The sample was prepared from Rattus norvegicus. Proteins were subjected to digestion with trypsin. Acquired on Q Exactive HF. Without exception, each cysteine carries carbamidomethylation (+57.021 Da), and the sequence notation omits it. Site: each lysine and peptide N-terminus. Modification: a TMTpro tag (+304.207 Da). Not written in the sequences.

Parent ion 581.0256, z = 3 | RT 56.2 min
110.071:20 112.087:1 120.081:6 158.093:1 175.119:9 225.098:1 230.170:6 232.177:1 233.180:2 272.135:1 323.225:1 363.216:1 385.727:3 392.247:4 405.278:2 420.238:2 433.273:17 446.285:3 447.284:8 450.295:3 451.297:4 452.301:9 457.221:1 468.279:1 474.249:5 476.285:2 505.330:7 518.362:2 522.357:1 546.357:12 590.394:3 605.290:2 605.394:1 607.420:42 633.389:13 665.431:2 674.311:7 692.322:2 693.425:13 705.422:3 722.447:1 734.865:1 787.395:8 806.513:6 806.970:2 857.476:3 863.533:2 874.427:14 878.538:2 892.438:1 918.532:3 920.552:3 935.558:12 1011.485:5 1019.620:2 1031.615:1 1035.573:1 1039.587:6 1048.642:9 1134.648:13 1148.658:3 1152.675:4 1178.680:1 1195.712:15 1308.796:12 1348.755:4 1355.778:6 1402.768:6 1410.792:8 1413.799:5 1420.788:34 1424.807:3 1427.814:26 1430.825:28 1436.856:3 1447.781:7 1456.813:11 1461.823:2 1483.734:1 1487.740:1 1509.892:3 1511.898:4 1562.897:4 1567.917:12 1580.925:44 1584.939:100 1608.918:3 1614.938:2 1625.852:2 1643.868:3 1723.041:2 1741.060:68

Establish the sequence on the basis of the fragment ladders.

Precursor m/z 581.0256, charge 3+, neutral mass 1740.055 Da.

We read the y series from the C-terminus, starting from water plus a proton (19.018):
y1 175.119: +156.101 = R
y2 607.420: +432.301 = K(+304.21)
y3 722.447: +115.027 = D
y(n) 878.538: +156.091 = a gap that could be R, or G + V
y(n) 935.558: +57.020 = G
y(n) 1048.642: +113.084 = L/I
y(n) 1195.712: +147.070 = F
y(n) 1308.796: +113.084 = L/I
Spacing between the final y ion and MH+: 432.27 = Q with the terminal +304.21

The b ladder begins at 1.007 (a proton) and is read from the N-terminus:
b1 433.273: +432.266 = Q with the terminal +304.21
b2 546.357: +113.084 = L/I
b3 693.425: +147.068 = F
b4 806.513: +113.088 = L/I
b5 863.533: +57.020 = G
b6 920.552: +57.019 = G
b7 1019.620: +99.068 = V
b8 1134.648: +115.028 = D
Between the last b ion and the whole peptide (MH+ - H2O): 588.40 = a gap that could be K(+304.21) + R

Matched peptide: QIFLGGVDKR. Calculated mass: 1740.054 Da. The mass differences alone cannot distinguish L from I.

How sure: 0.99
Fragment assignments: 175.119 (y1), 607.420 (y2), 722.447 (y3), 878.538 (y5), 935.558 (y6), 468.279 (y6++), 1048.642 (y7), 1195.712 (y8), 1308.796 (y9), 433.273 (b1), 546.357 (b2), 693.425 (b3), 806.513 (b4), 863.533 (b5), 920.552 (b6), 1019.620 (b7), 1134.648 (b8), 158.093 (y1-NH3), 590.394 (y2-NH3), 705.422 (y3-NH3), 918.532 (y6-NH3), 1031.615 (y7-NH3), 1178.680 (y8-NH3), 405.278 (a1), 518.362 (a2), 665.431 (a3), 1741.060 (prec), 112.087 (imm(R-NH3)), 120.081 (imm(F))